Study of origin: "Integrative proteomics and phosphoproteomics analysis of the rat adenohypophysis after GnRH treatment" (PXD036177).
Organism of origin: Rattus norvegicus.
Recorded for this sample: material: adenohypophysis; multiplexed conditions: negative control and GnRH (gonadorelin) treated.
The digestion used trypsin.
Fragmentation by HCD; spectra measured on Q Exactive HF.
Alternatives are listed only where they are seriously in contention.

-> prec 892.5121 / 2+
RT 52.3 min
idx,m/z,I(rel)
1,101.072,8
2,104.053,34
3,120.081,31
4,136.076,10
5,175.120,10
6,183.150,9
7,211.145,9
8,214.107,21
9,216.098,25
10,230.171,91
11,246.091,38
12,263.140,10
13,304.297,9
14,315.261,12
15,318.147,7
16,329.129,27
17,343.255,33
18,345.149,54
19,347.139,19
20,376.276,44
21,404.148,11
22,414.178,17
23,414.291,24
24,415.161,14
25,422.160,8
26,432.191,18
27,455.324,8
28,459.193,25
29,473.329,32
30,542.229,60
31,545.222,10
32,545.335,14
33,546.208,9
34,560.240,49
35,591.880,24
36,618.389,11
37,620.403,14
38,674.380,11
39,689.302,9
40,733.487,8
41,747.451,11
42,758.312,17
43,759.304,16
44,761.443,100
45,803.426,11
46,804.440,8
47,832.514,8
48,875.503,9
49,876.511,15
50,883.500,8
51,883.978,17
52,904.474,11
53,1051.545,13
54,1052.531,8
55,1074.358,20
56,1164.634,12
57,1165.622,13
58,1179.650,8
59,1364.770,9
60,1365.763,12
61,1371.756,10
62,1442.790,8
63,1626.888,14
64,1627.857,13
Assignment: (tmt)-LAMEETFLK(tmt)PF
Estimated confidence: very strong, 99%
Mods: a TMT 6/10/11-plex tag on the N-terminus and a TMT 6/10/11-plex tag on K9
Molecular formula: C79[13C]8H136N14[15N]2O21S
Precursor error: +5.6 ppm
Bond coverage: 9 of 10
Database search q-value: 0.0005
Precursor neutral mass: 1783.010 Da
Fragment annotation:
- y2 +PF, 263.140
- y3 +K(tmt), 620.403
- y4 +L, 733.487
- b1 +(tmt)-L, 343.255
- b2 +A, 414.291
- b3 +M, 545.335
- b4 +E, 674.380
- b5 +E, 803.426
- b6 +T, 904.474
- b7 +F, 1051.545
- b8 +L, 1164.634
- b9++ +K(tmt), 761.443
- a1, 315.261
- precursor-H2O++, 883.500
- immonium M, 104.053
- immonium F, 120.081
- whole tag, 230.171